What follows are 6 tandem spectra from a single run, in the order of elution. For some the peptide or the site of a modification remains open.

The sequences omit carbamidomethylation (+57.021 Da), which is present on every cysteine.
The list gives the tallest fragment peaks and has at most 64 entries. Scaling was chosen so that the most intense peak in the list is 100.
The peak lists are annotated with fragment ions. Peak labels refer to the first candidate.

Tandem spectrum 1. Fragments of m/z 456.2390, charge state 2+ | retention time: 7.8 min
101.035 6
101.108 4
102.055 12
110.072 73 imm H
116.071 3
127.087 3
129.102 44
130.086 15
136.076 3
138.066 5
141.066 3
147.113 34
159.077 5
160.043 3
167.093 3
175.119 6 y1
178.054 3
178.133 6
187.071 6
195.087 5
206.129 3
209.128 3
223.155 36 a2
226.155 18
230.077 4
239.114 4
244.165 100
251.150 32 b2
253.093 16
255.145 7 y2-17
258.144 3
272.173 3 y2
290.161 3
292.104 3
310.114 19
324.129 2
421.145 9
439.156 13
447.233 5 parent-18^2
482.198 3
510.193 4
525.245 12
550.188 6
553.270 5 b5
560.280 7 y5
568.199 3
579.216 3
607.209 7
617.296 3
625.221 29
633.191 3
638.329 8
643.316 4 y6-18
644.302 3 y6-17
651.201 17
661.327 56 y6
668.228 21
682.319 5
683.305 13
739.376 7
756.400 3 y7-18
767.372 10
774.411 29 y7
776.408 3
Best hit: HLTSNSPR
Certainty: 95%

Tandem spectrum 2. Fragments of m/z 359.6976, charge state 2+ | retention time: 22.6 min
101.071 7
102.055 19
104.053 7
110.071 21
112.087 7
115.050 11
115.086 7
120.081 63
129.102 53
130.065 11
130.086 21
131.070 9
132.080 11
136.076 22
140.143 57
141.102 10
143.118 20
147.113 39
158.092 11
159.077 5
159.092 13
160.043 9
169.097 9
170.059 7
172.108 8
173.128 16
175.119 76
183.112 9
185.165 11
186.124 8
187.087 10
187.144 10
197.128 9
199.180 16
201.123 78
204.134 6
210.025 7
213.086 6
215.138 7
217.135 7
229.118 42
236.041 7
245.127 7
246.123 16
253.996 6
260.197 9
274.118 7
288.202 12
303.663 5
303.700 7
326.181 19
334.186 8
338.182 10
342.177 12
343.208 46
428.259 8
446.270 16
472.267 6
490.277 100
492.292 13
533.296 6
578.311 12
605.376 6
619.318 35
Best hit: no confident match

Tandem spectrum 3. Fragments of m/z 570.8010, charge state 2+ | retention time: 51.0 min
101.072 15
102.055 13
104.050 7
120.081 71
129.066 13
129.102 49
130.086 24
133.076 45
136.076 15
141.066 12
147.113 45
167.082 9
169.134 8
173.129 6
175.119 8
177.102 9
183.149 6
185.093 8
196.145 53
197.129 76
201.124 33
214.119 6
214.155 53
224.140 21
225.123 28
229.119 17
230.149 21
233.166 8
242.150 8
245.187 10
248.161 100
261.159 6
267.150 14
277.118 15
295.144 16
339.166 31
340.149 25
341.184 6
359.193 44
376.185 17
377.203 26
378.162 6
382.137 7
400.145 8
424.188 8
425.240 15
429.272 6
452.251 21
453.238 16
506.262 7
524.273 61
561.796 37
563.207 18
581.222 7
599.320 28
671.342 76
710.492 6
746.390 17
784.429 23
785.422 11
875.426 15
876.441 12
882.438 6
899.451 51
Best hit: unknown

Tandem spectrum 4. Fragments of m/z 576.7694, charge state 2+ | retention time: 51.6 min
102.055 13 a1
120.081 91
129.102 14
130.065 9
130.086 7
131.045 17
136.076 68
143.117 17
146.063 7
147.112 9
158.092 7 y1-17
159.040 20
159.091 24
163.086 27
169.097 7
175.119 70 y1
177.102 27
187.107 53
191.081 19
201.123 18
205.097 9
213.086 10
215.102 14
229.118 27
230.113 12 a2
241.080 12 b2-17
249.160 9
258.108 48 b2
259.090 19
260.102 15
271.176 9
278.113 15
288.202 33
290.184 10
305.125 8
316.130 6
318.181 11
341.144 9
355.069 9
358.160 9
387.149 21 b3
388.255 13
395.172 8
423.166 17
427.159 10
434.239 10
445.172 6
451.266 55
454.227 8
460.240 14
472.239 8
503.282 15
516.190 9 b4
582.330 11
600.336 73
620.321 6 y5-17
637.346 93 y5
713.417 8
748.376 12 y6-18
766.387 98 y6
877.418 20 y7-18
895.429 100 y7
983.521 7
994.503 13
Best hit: EQEEEHPVR
Certainty: 45%

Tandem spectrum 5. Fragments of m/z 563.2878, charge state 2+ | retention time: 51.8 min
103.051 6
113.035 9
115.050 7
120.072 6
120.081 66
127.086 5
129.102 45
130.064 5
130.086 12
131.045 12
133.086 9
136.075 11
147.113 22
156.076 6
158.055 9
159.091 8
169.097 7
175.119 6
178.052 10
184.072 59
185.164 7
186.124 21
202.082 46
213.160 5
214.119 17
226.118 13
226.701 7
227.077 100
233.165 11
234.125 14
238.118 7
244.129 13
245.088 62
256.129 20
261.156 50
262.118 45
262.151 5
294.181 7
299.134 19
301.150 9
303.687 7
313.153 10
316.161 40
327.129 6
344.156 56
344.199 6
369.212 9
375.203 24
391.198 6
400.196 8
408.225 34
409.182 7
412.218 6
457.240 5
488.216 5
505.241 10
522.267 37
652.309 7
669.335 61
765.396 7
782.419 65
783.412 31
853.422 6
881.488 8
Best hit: no confident match

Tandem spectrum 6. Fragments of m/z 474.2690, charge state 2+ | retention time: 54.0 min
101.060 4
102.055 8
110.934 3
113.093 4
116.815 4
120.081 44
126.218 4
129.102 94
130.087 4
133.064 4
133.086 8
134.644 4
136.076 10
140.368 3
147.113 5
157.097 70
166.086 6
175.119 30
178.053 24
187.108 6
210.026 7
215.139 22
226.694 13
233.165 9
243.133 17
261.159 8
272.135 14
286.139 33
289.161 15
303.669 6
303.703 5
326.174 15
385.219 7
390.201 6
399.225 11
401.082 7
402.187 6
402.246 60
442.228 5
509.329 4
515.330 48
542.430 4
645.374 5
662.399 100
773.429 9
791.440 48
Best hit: unknown

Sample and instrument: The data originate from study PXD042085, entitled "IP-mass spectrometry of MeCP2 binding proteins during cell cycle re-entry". Sample from Mus musculus. The study looks for ubiquitination-system proteins that bind MeCP2 as mouse fibroblasts re-enter the cell cycle. Cells were serum-starved for 36 hours, then stimulated with serum for 3 or 9 hours, and MeCP2 was immunoprecipitated, with IgG as the negative control, before mass spectrometry. Total protein (1 mg) immunoprecipitated overnight at 4 °C with anti-MeCP2 or IgG, captured on Dynabeads, then analysed by LC-MS/MS on a Q Exactive. The sample: strain: NIH3T3; material: cells; time: 9 hours. The protein sample was treated with trypsin for digestion. The peptides were measured on Q Exactive.